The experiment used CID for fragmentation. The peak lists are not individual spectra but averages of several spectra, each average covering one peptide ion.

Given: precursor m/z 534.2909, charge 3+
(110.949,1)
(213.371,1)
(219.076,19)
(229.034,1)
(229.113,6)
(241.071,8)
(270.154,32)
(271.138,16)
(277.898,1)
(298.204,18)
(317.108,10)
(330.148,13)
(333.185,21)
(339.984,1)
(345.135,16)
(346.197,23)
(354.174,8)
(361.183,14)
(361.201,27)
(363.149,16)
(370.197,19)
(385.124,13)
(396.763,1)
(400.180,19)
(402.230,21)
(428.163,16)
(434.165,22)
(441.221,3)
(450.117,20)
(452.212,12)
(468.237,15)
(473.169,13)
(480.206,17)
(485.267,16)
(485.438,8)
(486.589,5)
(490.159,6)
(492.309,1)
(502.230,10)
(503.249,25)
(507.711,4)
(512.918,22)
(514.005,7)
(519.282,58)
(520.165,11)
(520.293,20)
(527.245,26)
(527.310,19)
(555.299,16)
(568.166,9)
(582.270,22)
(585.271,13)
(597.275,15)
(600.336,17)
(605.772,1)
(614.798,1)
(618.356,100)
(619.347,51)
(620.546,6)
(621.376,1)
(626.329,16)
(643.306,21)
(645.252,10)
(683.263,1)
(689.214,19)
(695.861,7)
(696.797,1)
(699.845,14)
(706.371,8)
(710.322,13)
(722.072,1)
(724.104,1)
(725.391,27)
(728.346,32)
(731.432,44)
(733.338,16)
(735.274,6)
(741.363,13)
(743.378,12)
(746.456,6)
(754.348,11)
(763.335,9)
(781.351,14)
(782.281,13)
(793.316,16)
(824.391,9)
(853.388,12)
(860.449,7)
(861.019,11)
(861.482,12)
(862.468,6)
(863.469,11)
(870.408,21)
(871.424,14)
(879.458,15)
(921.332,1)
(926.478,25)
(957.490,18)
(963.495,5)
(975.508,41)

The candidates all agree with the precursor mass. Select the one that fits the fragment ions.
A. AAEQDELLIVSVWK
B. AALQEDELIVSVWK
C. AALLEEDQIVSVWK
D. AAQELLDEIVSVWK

Candidate D. Per candidate, the matched b and y ions number 6 for A, 5 for B, 5 for C and 10 for D.

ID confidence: near certain
Annotated peaks: {"y2 +WK": 333.185, "y4 +SV": 519.282, "y5 +V": 618.356, "y6 +I": 731.432, "y7 +E": 860.449, "y8 +D": 975.508, "b3 +AAQ": 271.138, "b4 +E": 400.180, "b6 +LL": 626.329, "b7 +D": 741.363, "b8 +E": 870.408, "y5-H2O": 600.336, "y8-H2O": 957.490, "b8-NH3": 853.388, "y4 M+1": 520.293, "b8 M+1": 871.424}